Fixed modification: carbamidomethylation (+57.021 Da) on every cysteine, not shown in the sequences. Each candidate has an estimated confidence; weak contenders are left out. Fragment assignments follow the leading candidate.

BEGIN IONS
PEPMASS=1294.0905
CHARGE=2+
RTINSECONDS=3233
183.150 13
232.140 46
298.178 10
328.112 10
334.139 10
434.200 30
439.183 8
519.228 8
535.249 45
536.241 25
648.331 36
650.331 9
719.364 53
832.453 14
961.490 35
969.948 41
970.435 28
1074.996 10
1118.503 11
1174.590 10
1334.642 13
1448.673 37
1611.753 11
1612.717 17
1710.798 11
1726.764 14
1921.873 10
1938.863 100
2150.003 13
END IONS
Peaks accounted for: 232.140 is y2, 434.200 is y4, 535.249 is y5, 648.331 is y6, 719.364 is y7, 832.453 is y8, 961.490 is y9, 1174.590 is y11, 1334.642 is y12, 1448.673 is y13, 1611.753 is y14, 1726.764 is y15, 1938.863 is y17, 969.948 is y17++, 1074.996 is y19++, 1118.503 is y20++, 439.183 is b4, 536.241 is b5, 334.139 is b3-H2O, 298.178 is int. SPL, 328.112 is int. PDD
Ranked matches: {"STYSPLPDDYNCNVELALTSDGR": "confident"}
Mods: only the fixed ones; Mass error: +4.7 ppm; Share of listed intensity explained: 84%; Bond coverage: 16 of 22; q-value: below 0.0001; Protein: Large ribosomal subunit protein mL42 (MRPL42, Q9Y6G3); Neutral mass: 2586.166 Da; Residues the ladder does not order: S1-Y3, P7-D8, N13-V14, S20-D21, G22-R23

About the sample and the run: The sample under study is from Homo sapiens. Paclitaxel-arrested 293T cells lysed, anti-FLAG immunoprecipitation, SDS-PAGE, in-gel tryptic digestion; nano-LC C18 120 min gradient, Q Exactive HF-X DDA, ion trap CID MS/MS; Sequest HT/Proteome Discoverer and SAINT scoring. The sample: strain: HEK293T; material: cells; treatment: paclitaxel (mitotic arrest); time: mitosis; medium: DMEM with 10% fetal bovine serum; extract: anti-FLAG immunoprecipitation, in-gel digest. The protein sample was treated with trypsin for digestion. For these spectra the fragmentation method was HCD.